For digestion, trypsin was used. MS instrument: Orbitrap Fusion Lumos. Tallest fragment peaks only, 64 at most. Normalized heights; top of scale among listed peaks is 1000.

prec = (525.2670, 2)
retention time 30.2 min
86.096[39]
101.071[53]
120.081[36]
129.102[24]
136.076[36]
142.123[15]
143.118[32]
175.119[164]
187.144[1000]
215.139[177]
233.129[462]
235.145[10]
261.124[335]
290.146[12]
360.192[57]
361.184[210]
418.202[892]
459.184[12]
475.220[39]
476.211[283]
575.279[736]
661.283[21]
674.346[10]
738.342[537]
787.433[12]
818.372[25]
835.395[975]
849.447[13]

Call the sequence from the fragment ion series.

The precursor's neutral mass is 1048.519 Da, given m/z 525.2670 and charge 2+.

y ions, from the C-terminus, starting at water plus a proton (19.018):
y1 175.119: +156.101 = R
y2 290.146: +115.027 = D
y3 361.184: +71.038 = A
y4 476.211: +115.027 = D
y5 575.279: +99.068 = V
y6 738.342: +163.063 = Y
y7 835.395: +97.053 = P
MH+ minus the last y ion: 214.13 = a gap, perhaps L/I + T

Combined: [214.13 Da]PYVDADR. These steps give only the mass of each gap.

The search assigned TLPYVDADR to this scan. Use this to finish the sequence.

Gap 214.13 -> TL (214.132)
Whole peptide: calculated 1048.519 Da, measured 1048.519.

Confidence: 99%
Matched peaks: 175.119 is y1; 290.146 is y2; 361.184 is y3; 476.211 is y4; 575.279 is y5; 738.342 is y6; 835.395 is y7; 418.202 is y7++; 215.139 is b2; 459.184 is y4-NH3; 818.372 is y7-NH3; 187.144 is a2; 233.129 is int. PY-CO; 261.124 is int. PY; 360.192 is int. PYV; 475.220 is int. PYVD; 661.283 is int. PYVDAD; 86.096 is immonium L/I; 136.076 is immonium Y